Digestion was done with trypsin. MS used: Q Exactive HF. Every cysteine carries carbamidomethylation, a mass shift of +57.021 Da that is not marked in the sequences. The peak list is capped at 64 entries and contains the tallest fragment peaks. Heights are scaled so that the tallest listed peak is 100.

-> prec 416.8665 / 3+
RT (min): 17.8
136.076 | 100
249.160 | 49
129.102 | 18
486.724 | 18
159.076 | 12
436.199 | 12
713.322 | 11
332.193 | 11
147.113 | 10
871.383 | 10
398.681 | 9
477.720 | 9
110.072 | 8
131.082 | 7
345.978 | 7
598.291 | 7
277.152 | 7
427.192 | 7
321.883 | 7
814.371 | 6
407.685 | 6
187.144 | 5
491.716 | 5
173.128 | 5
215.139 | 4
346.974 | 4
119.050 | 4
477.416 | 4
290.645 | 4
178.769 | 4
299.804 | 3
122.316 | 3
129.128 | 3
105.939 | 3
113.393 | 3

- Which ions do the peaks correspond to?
  imm. H at 110.072, y_1-H2O at 129.102, internal-TG-CO at 131.082, imm. Y at 136.076, y_1 at 147.113, internal-TG at 159.076, internal-LT-CO at 187.144, internal-LT at 215.139, a_2 at 249.160, b_2 at 277.152, y_5-H2O^2 at 290.645, y_3 at 332.193, y_7-H2O^2 at 398.681, y_7^2 at 407.685, y_8-H2O^2 at 427.192, y_8^2 at 436.199, y_9-H2O^2 at 477.720, y_9^2 at 486.724, y_5 at 598.291, y_6 at 713.322, y_7 at 814.371, y_8 at 871.383

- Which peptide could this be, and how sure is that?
  YLTGTDEHGQK
Probability: 99%

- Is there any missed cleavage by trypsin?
  None present.

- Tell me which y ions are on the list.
  y1, y3, y5, y6, y7, y8 and y9.